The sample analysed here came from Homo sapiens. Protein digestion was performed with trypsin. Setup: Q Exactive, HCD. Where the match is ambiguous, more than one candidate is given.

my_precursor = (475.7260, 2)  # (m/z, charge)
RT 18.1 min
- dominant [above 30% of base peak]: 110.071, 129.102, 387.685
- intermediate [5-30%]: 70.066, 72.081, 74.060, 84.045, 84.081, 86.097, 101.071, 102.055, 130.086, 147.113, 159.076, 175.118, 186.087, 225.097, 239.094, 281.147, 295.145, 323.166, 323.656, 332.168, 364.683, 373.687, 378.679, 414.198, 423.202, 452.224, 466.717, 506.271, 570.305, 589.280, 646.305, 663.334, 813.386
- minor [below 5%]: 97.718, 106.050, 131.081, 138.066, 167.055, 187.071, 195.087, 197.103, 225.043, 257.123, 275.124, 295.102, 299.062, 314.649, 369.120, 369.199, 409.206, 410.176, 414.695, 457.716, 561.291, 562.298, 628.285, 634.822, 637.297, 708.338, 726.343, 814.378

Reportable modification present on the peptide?
No, none.

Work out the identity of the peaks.
y1 106.05, y8 726.34, y9 813.39, b2 225.10, b5 452.22, b6 589.28, b6 2+ 295.15, b7 646.31, b7 2+ 323.66, b8 2+ 387.69, b9 2+ 423.20, y2-H2O 159.08, y8-H2O 708.34, b7-H2O 2+ 314.65, b8-H2O 2+ 378.68, b9-H2O 2+ 414.20, b9-NH3 2+ 414.70, a2 197.10, a6 561.29, p-H2O 2+ 466.72, internal-GQ 186.09, internal-GH 195.09, internal-GQA 257.12, imm. Q-NH3 84.05, imm. L/I 86.10, imm. Q 101.07, imm. H 110.07

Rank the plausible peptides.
{"HSGIGHGQAS": "99%"}

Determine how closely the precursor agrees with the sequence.
The computed m/z is 475.7256; the error is therefore +0.9 ppm.